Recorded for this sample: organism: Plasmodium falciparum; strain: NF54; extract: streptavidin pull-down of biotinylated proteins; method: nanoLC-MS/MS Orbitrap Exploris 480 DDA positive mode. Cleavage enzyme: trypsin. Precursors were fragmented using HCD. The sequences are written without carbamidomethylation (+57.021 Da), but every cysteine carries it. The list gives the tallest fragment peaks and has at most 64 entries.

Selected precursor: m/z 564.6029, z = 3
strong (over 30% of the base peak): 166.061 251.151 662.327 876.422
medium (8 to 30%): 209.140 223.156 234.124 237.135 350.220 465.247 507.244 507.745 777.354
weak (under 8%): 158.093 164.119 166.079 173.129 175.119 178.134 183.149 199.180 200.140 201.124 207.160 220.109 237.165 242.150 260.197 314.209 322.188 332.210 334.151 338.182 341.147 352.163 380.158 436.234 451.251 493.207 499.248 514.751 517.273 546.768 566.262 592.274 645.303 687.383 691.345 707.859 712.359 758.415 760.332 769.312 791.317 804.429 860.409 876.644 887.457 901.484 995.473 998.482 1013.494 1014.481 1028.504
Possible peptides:
1) SFHCTGTPIVVCADK (0.70)
Neutral mass: 1690.787 Da
Identified fragments:
- y4, 493.207
- y5, 592.274
- y6, 691.345
- y7, 804.429
- y8, 901.484
- y8(2+), 451.251
- b7, 791.317